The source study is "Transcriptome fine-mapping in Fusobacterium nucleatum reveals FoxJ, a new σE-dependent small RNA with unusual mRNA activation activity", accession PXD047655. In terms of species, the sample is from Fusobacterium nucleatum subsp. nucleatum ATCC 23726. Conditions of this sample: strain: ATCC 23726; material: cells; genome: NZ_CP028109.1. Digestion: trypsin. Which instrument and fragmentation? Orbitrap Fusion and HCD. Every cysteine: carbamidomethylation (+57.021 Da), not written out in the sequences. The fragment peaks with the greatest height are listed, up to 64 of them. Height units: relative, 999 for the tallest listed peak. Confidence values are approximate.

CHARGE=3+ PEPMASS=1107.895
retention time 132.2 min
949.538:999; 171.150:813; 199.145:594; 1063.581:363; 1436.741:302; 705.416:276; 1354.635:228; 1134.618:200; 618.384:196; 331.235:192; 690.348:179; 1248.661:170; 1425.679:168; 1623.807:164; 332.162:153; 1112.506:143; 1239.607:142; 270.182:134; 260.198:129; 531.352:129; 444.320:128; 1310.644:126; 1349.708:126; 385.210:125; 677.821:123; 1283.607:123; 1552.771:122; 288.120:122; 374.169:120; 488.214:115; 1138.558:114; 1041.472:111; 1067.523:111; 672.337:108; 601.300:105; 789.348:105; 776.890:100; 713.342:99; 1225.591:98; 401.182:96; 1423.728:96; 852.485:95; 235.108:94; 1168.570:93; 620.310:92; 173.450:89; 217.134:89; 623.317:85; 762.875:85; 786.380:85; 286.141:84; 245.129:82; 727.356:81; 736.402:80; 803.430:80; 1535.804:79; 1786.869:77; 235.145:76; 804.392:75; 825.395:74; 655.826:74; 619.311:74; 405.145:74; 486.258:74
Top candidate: VVADTGMDVLTHALEAYVSTNANPFSSSLAIK [98%]
Modifications: none | Formula: C146H233N37O49S | Monoisotopic mass: 3320.6599 Da | Intensity explained: 73% | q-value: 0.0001 | From protein: Alcohol dehydrogenase, iron-dependent (adh, D5REA9) | Residues: 172-203 | Species: Fusobacterium nucleatum
What each peak is: a2 171.150 | b2 199.145 | internal-PF-CO 217.134 | internal-AY 235.108 | internal-PF 245.129 | y2 260.198 | b3 270.182 | internal-VAD 286.141 | internal-ADT 288.120 | y3 331.235 | internal-PFS 332.162 | internal-STNA 374.169 | b4 385.210 | internal-TNAN 401.182 | internal-DTGM 405.145 | y4 444.320 | b5 486.258 | y5 531.352 | y6 618.384 | internal-PFSSSL 619.311 | b12++ 620.310 | b13++ 655.826 | y7 705.416 | b15++ 776.890 | b8 789.348 | y8 852.485 | y9 949.538 | y10 1063.581 | y11 1134.618 | b12 1239.607 | y12 1248.661 | b13 1310.644 | y13 1349.708 | b14 1423.728 | y14 1436.741 | y15 1535.804 | b15 1552.771 | b16 1623.807 | b17 1786.869